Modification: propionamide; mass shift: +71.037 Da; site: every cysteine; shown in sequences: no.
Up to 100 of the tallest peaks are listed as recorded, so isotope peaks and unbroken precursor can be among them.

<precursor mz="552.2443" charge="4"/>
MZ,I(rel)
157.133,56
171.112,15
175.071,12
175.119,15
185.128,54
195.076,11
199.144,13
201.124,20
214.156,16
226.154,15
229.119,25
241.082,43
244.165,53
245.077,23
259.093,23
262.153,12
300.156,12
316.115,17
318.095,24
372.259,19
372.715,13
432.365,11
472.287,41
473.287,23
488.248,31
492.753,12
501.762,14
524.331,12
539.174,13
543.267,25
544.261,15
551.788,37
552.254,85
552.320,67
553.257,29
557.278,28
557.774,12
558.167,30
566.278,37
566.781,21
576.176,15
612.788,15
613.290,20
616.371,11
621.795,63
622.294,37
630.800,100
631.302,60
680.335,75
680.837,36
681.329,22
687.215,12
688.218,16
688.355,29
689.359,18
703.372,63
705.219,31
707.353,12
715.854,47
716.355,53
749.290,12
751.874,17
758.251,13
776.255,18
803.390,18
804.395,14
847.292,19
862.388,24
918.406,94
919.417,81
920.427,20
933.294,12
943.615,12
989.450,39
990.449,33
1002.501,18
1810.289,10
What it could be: {"EESDDEAAVEEEEDEKKPK": 0.99}
PTMs: none; Precursor mass error: +1.6 ppm; Share of listed intensity explained: 47%; Bond coverage: 11 of 18; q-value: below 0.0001; Protein match: Endoplasmin (HSP90B1, Q95M18); Residues: 304-322; Observed mass: 2204.948 Da; Stretches of unproven order: S3-D5, D14-K16, P18-K19
Peak annotations: 630.80 [y10 2+]; 680.34 [y11 2+]; 621.80 [y10-H2O 2+]; 631.30 [y10 2+ isotope]; 716.36 [y12 2+ isotope]; 244.17 [y2]; 715.85 [y12 2+]; 241.08 [b2-H2O]; 566.28 [y9 2+]; 622.29 [y10-H2O 2+ isotope]; 680.84 [y11 2+ isotope]; 705.22 [b6]; 558.17 [b5-H2O]; 557.28 [y9-H2O 2+]; 229.12 [int VE]; 318.10 [int SDD]; 245.08 [int DE]; 259.09 [b2]; 566.78 [y9 2+ isotope]; 201.12 [int VE-CO]; 847.29 [b8]; 372.26 [y3]; 1002.50 [y8]; 776.26 [b7]; 316.12 [int DEA]; 226.15 [y2-H2O]; 544.26 [y14 3+]; 576.18 [b5]; 171.11 [int AV]; 501.76 [y8 2+]; 372.72 [y6 2+]; 758.25 [b7-H2O]; 492.75 [y8-H2O 2+]; 300.16 [int AVE]

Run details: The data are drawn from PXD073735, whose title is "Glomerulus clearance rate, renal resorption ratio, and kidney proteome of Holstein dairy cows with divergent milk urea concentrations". The sample was taken from Bos taurus. Sample details: strain: German Holstein; material: kidney cortex and medulla; medium: total mixed ration, 15% crude protein. The peptides result from digestion with trypsin. Spectra were acquired on Q Exactive HF.